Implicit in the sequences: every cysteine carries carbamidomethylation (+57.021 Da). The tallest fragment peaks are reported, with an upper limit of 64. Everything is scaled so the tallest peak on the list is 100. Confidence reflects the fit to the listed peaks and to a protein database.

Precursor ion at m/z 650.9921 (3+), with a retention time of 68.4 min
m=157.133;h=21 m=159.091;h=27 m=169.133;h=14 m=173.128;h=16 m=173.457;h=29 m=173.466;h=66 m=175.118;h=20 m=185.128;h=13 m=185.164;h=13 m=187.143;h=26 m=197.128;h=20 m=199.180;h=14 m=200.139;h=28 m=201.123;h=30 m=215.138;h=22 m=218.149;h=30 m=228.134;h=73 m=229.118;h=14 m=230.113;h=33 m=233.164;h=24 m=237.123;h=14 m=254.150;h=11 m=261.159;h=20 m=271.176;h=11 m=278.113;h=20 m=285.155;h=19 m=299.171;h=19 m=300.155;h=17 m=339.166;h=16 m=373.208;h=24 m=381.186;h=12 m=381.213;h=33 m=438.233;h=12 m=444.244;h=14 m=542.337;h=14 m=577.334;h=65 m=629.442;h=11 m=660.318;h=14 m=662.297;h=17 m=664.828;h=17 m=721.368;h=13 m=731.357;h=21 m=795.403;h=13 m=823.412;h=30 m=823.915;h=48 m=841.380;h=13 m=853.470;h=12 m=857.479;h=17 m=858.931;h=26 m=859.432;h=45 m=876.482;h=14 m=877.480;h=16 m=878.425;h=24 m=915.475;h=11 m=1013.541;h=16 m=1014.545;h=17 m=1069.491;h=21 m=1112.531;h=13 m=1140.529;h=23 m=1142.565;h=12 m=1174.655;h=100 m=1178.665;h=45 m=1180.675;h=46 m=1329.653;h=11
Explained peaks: 878.425 is y8, 373.208 is y3, 731.357 is y7, 662.297 is b6, 660.318 is y6, 444.244 is y4
Peptide matches:
  VCAYPAVQALFASEAPEK [90%]
Modifications: only the fixed ones
Mass error: -0.6 ppm
Explained intensity: 8%
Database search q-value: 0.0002
Neutral mass: 1949.954 Da

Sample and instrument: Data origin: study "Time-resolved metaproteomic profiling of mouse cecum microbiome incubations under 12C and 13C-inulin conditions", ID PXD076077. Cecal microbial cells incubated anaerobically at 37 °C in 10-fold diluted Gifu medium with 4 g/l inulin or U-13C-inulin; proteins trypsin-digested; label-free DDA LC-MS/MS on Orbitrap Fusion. Digestion protease: trypsin. Note that the data were acquired on Orbitrap Fusion with HCD fragmentation.